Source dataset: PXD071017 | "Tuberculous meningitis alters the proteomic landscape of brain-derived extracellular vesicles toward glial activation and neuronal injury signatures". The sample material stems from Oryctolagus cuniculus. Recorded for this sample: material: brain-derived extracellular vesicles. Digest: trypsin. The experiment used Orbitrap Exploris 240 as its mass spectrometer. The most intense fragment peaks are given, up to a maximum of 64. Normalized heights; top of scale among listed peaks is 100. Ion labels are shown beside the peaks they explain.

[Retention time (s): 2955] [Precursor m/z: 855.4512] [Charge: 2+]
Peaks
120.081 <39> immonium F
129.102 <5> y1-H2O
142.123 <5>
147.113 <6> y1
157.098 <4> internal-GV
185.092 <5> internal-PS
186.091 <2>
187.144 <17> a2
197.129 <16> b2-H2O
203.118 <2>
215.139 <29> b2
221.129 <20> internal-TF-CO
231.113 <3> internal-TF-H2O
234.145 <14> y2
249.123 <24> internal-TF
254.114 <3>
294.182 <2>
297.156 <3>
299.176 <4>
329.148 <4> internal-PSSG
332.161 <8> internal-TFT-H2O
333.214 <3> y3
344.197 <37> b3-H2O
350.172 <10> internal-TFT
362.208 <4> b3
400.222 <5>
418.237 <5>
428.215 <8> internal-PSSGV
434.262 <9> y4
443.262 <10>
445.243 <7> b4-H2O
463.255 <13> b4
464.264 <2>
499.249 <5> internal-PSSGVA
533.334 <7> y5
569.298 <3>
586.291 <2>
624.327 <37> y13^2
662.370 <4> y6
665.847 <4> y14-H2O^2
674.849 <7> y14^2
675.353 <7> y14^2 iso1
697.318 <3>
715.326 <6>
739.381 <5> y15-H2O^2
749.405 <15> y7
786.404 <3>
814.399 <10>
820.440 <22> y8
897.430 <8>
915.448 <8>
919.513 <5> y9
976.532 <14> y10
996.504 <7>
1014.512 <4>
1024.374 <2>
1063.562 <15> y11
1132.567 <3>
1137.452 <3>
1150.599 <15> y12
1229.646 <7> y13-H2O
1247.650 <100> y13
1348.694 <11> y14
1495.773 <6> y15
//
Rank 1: ITFTPSSGVASEVTVSK
Confidence in the match: 99%
Other contenders: none close
PTMs: none | Elemental formula: C75H124N18O27 | Calculated mass: 1708.8883 Da | Protein match: Tenascin-R (TNR, G1TEG5) | Measured neutral mass: 1708.888 Da | Order not fixed by the main ion series: I1-T2